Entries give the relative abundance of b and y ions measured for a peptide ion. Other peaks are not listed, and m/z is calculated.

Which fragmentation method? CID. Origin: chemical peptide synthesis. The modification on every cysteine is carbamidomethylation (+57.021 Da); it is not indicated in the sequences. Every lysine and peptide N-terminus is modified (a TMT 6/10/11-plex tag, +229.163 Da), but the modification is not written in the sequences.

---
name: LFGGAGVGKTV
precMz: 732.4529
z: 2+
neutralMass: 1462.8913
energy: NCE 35
mzs: [343.254, 490.323, 547.344, 561.329, 576.392, 604.366, 623.390, 633.413, 673.913, 675.403, 789.503, 831.493, 860.540, 888.514, 917.562, 974.583, 1121.652]
intensities: [58, 37, 20, 1, 13, 21, 88, 59, 86, 44, 45, 33, 16, 8, 24, 74, 100]
ann: ["b1+", "b2+", "b3+", "y10++", "y3+", "b4+", "b9++", "y4+", "b10++", "b5+", "y6+", "b7+", "y7+", "b8+", "y8+", "y9+", "y10+"]

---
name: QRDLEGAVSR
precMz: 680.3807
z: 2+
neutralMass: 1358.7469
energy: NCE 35
mzs: [245.143, 262.151, 358.229, 361.219, 432.257, 436.245, 464.756, 489.278, 500.275, 501.770, 514.330, 549.809, 593.325, 618.321, 629.357, 731.405, 742.441, 846.432, 871.484, 928.505, 999.542, 1002.533, 1098.610, 1185.642]
intensities: [4, 4, 10, 3, 3, 11, 4, 99, 20, 5, 20, 24, 31, 6, 79, 100, 12, 43, 74, 4, 9, 2, 13, 24]
ann: ["y5++", "y2+", "b1+", "y3+", "y4+", "b5++", "b6++", "y5+", "b7++", "y9++", "b2+", "b8++", "b9++", "y6+", "b3+", "y7+", "b4+", "y8+", "b5+", "b6+", "b7+", "y9+", "b8+", "b9+"]

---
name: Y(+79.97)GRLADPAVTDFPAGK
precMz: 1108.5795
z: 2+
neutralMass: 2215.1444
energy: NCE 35
mzs: [376.276, 433.297, 473.200, 504.334, 601.387, 616.348, 686.322, 748.456, 799.406, 808.390, 863.482, 870.444, 872.483, 892.435, 964.530, 985.471, 1063.599, 1082.523, 1153.560, 1231.688, 1252.629, 1346.715, 1417.752, 1468.703, 1615.772, 1783.862, 1840.883]
intensities: [4, 3, 1, 2, 8, 2, 1, 36, 2, 2, 3, 3, 1, 2, 5, 100, 3, 1, 2, 81, 2, 2, 1, 21, 2, 1, 1]
ann: ["y1+", "y2+", "b1+", "y3+", "y4+", "y10++", "b3+", "y5+", "b4+", "b12++", "y6+", "b5+", "y15++", "b14++", "y7+", "b6+", "y8+", "b7+", "b8+", "y10+", "b9+", "y11+", "y12+", "b11+", "b12+", "b14+", "b15+"]

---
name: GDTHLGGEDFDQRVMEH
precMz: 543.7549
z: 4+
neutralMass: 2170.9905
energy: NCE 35
mzs: [156.077, 267.134, 285.119, 320.666, 377.208, 400.198, 402.219, 405.719, 416.160, 434.230, 498.751, 503.266, 511.565, 515.228, 531.245, 553.264, 556.265, 557.251, 586.287, 588.759, 590.934, 629.276, 629.799, 640.325, 671.329, 672.981, 681.791, 687.312, 710.302, 753.409, 766.844, 799.388]
intensities: [3, 1, 4, 19, 7, 48, 49, 5, 1, 2, 5, 8, 4, 3, 18, 2, 20, 5, 7, 3, 100, 2, 6, 17, 1, 48, 7, 96, 65, 3, 38, 3]
ann: ["y1+", "y6+++", "y2+", "b4++", "b5++", "y6++", "b2+", "b6++", "y3+", "b7++", "b8++", "b3+", "y13+++", "y4+", "y8++", "b13+++", "b9++", "y14+++", "b14+++", "y9++", "y15+++", "y16+++", "b10++", "b4+", "y5+", "b16+++", "y11++", "b11++", "y12++", "b5+", "y13++", "y6+"]

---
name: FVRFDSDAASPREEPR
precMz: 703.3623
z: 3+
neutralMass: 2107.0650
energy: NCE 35
mzs: [272.172, 447.755, 506.762, 548.785, 607.792, 663.338, 686.358, 789.915, 854.436, 894.503, 918.958, 967.484, 1096.562]
intensities: [22, 4, 20, 6, 7, 1, 1, 1, 11, 7, 100, 3, 14]
ann: ["y2+", "b5++", "y9++", "b7++", "y11++", "b10++", "y5+", "b12++", "b13++", "b5+", "b14++", "b15++", "b7+"]

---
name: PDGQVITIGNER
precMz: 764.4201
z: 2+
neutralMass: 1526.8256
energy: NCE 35
mzs: [304.162, 345.182, 401.725, 442.250, 475.226, 499.271, 515.288, 588.310, 601.312, 627.330, 689.358, 726.398, 802.442, 839.482, 901.510, 940.530, 1029.569, 1053.614, 1086.590, 1110.636, 1201.617, 1224.679, 1353.721]
intensities: [3, 3, 2, 82, 16, 6, 1, 7, 1, 16, 22, 30, 17, 27, 15, 16, 7, 12, 100, 6, 5, 4, 21]
ann: ["y2+", "y6++", "y7++", "b2+", "y4+", "b3+", "y9++", "y5+", "y11++", "b4+", "y6+", "b5+", "y7+", "b6+", "y8+", "b7+", "y9+", "b8+", "y10+", "b9+", "y11+", "b10+", "b11+"]